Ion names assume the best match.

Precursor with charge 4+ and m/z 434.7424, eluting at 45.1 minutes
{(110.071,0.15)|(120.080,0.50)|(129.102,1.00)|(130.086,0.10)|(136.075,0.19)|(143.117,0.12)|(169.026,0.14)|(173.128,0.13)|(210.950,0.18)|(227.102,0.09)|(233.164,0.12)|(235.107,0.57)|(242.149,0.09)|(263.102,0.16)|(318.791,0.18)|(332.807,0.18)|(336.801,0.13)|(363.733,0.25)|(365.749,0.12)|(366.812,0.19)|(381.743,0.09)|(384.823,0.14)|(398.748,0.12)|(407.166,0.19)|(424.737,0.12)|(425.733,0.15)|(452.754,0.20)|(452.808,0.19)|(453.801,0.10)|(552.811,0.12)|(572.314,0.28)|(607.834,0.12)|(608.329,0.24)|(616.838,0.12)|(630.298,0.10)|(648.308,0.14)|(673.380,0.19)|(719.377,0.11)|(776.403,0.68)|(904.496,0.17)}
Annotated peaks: imm(F) (120.080), y1-H2O (129.102), y1-NH3 (130.086), b2-NH3 (227.102), y8²⁺ (452.754), y10²⁺ (552.811), y5 (572.314), y11-H2O²⁺ (607.834), y11-NH3²⁺ (608.329), y11²⁺ (616.838), y12²⁺ (673.380), b6 (719.377), y7 (776.403), y8 (904.496)
Likeliest peptide: KDFLQSLKGFPRGDK, probability 0.99
Chemical formula: C79H126N22O22; Theoretical neutral mass: 1734.9417 Da; Precursor mass error: -0.7 ppm; Share of listed intensity explained: 48%; From protein: Alpha-2-antiplasmin (SERPINF2, P08697); Protein positions: 454-468; Measured neutral mass: 1734.940 Da; Order not fixed by the main ion series: K1-F3, G9-F10, P11-K15

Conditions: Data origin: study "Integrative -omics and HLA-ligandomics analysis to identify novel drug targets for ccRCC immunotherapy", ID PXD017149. The biological material was derived from Homo sapiens. Experimental condition: material: tumor tissue; clinical group: clear cell renal cell carcinoma; extract: HLA class II peptides (Tü39 and L243 immunoprecipitation). Protease digestion: not performed. MS/MS on LTQ Orbitrap, fragmentation by HCD.